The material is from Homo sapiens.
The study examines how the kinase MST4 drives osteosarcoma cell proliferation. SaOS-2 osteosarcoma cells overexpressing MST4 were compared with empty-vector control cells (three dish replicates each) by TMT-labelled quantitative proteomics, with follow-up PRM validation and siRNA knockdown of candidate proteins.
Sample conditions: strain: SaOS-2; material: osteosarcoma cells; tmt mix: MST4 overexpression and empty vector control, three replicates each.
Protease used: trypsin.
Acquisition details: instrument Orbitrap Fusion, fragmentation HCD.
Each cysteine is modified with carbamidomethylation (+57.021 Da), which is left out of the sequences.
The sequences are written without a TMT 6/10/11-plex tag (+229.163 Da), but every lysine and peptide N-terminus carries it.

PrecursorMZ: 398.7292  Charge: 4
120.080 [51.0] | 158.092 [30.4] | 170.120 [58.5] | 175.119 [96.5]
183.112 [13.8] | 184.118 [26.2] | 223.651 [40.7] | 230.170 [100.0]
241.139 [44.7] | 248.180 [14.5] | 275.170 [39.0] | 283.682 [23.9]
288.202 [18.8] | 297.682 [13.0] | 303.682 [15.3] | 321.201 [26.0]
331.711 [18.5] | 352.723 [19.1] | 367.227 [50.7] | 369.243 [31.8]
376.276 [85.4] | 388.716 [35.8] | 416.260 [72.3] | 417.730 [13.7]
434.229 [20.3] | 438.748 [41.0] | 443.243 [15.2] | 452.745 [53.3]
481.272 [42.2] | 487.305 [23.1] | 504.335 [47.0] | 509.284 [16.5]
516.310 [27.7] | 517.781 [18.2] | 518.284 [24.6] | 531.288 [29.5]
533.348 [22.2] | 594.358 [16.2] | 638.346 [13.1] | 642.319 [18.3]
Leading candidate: HNLIEDHQK, probability 99%
PTMs: only the fixed ones; Theoretical neutral mass: 1590.8884 Da; Mass error: -0.4 ppm; Explained intensity: 36%; Bonds covered: 6 of 8; Species: Homo sapiens; Precursor neutral mass: 1590.888 Da; Stretches of unproven order: I4-D6
Labelled peaks:
y1: 376.276
y2: 504.335
y3^2: 321.201
b1: 367.227
b1^2: 184.118
b2: 481.272
b2^2: 241.139
b3: 594.358
b3^2: 297.682
y2-17: 487.305
y5-18^2: 434.229
cleaved tag: 230.170